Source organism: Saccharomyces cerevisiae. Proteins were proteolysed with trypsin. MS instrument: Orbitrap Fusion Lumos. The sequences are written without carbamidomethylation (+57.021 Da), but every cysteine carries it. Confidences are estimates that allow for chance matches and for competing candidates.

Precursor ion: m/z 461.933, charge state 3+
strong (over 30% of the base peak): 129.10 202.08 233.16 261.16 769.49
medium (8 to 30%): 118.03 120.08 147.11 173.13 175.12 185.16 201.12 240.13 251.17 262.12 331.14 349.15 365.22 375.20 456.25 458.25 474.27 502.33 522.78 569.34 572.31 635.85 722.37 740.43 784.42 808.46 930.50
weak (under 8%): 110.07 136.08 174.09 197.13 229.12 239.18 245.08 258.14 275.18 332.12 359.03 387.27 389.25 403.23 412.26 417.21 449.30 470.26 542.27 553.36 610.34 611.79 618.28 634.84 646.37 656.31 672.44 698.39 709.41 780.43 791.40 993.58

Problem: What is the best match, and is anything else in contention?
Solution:
* IDEEKPGLIITR, 0.99

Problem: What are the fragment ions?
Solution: y1 (175.12), a2 (201.12), b2 (229.12), y3 (389.25), y8^2+ (449.30), y4 (502.33), y10-18^2+ (569.34), y11^2+ (635.85), y6 (672.44), y7 (769.49)

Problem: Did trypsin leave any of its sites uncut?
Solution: No.

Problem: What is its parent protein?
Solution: Structural maintenance of chromosomes protein 4 (SMC4, Q12267), residues 249 to 260.

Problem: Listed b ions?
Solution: b2.

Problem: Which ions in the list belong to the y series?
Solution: y1, y3, y4, y6, y7, y8 and y11.